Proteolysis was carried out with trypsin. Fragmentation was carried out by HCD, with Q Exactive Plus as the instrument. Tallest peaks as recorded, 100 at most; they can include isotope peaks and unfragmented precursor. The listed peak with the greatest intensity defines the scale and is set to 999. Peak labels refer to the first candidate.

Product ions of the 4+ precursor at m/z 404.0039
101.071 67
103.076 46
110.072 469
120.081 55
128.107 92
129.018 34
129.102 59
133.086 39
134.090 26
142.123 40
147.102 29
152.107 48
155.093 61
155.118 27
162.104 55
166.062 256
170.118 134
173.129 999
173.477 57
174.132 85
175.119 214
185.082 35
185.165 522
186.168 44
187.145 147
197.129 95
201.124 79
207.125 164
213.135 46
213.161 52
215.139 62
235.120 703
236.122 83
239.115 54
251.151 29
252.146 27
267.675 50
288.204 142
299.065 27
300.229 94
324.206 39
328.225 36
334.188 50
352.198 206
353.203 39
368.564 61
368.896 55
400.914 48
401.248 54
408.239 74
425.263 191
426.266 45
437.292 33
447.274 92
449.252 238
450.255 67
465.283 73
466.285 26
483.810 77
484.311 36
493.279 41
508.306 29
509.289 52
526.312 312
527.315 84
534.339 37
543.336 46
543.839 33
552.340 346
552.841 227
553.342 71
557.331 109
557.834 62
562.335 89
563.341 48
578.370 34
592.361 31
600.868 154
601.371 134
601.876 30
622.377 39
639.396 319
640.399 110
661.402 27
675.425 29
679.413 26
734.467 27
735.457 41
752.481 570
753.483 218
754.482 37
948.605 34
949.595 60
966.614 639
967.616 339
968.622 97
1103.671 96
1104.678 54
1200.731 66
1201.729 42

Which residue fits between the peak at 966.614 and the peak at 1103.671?
Measured gap 137.057 versus residue mass 137.059: a match to histidine (H).

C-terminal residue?
It is arginine (R).

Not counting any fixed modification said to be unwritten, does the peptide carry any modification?
Yes. The peptide carries the following: hydroxyisobutyrylation on K7.

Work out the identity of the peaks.
175.119 y1 +R, 288.204 y2 +L, 425.263 y3 +H, 213.135 y3^2, 526.312 y4 +T, 639.396 y5 +I, 752.481 y6 +I, 966.614 y7 +K(hib), 483.810 y7^2, 1103.671 y8 +H, 552.340 y8^2, 368.564 y8^3, 1200.731 y9 +P, 600.868 y9^2, 400.914 y9^3, 213.161 b2 +VI, 408.239 y3-NH3, 508.306 y4-H2O, 509.289 y4-NH3, 734.467 y6-H2O, 735.457 y6-NH3, 948.605 y7-H2O, 949.595 y7-NH3, 543.336 y8-H2O^2, 185.165 a2, 173.129 internal-TV-CO, 187.145 internal-IT-CO, 197.129 internal-VP, 201.124 internal-TV, 207.125 internal-PH-CO, 215.139 internal-IT, 235.120 internal-PH, 239.115 internal-TH, 251.151 internal-HL, 300.229 internal-K(hib)I-CO, 324.206 internal-HK(hib)-CO, 328.225 internal-K(hib)I, 334.188 internal-VPH, 352.198 internal-HK(hib), 449.252 internal-PHK(hib), 465.283 internal-HK(hib)I, 562.335 internal-PHK(hib)I, 578.370 internal-HK(hib)II, 675.425 internal-PHK(hib)II, 110.072 immonium H, 174.132 internal-TV-CO 13C, 186.168 a2 13C, 236.122 internal-PH 13C, 353.203 internal-HK(hib) 13C, 368.896 y8^3 13C, 401.248 y9^3 13C, 426.266 y3 13C, 450.255 internal-PHK(hib) 13C, 466.285 internal-HK(hib)I 13C, 484.311 y7^2 13C, 527.315 y4 13C, 543.839 y8-H2O^2 13C, 552.841 y8^2 13C, 553.342 y8^2 13C2, 563.341 internal-PHK(hib)I 13C, 601.371 y9^2 13C, 601.876 y9^2 13C2, 640.399 y5 13C, 753.483 y6 13C, 754.482 y6 13C2, 967.616 y7 13C, 968.622 y7 13C2, 1104.678 y8 13C, 1201.729 y9 13C

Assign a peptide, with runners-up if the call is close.
VITVPHK(hib)IITHLR
Conf.: good, 90%
Alternative assignments: n/a

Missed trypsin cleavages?
It has none.